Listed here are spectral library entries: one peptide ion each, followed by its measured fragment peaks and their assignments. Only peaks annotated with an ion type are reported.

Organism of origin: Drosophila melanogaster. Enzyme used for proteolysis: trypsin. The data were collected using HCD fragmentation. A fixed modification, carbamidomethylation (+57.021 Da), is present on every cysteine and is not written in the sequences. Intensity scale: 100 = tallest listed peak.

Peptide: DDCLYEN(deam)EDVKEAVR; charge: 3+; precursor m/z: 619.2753
```
133.044|62 = imm. C(cam)
136.076|100 = imm. Y
158.093|32 = y1-NH3
175.120|56 = y1
231.062|26 = b2
391.093|54 = b3
530.770|38 = y9++
595.294|31 = y10++
602.367|34 = y5
676.822|25 = y11++
945.508|26 = y8
1060.528|68 = y9
```
ID confidence: very strong

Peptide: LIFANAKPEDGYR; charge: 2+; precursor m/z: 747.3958
```
120.081|33 = imm. F
136.076|5 = imm. Y
175.120|18 = y1
186.088|5 = AN internal
191.119|9 = FA-CO internal
199.181|42 = a2
200.140|5 = AK internal
219.113|8 = FA internal
227.176|31 = b2
333.157|11 = FAN internal
374.245|13 = b3
395.205|45 = y3
404.193|6 = FANA internal
510.233|6 = y4
542.299|5 = b5-NH3
630.365|7 = b6
634.309|16 = y11++
736.329|100 = y6
864.426|30 = y7
935.460|24 = y8
1032.479|7 = y9-NH3
1049.509|28 = y9
1103.517|6 = y10-NH3
1120.540|23 = y10
1267.607|26 = y11
```
ID confidence: very strong

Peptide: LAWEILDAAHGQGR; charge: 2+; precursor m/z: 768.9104
```
110.072|15 = imm. H
159.092|100 = imm. W
175.120|25 = y1
185.129|10 = b2
371.209|15 = b3
387.168|12 = AWE internal
417.221|32 = y4
429.215|11 = WEI internal
500.252|47 = b4
554.284|24 = y5
613.334|12 = b5
625.320|21 = y6
696.357|47 = y7
811.384|71 = y8
924.469|89 = y9
1037.554|51 = y10
1166.597|30 = y11
```
ID confidence: strong

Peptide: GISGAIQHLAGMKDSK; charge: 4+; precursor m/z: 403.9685
```
101.072|6 = imm. Q
110.072|28 = imm. H
129.103|26 = y1-H2O
130.087|6 = y1-NH3
143.119|100 = a2
147.113|9 = y1
171.114|15 = b2
216.098|10 = SGA internal
234.145|23 = y2
242.151|6 = GAI internal
379.210|7 = IQH internal
450.248|4 = AIQH internal
477.268|4 = y4
548.785|4 = y10-H2O++
549.279|5 = y10-NH3++
614.329|4 = y11++
665.330|9 = y6
678.361|5 = y13++
736.368|22 = y7
849.454|13 = y8
986.512|7 = y9
```
ID confidence: very strong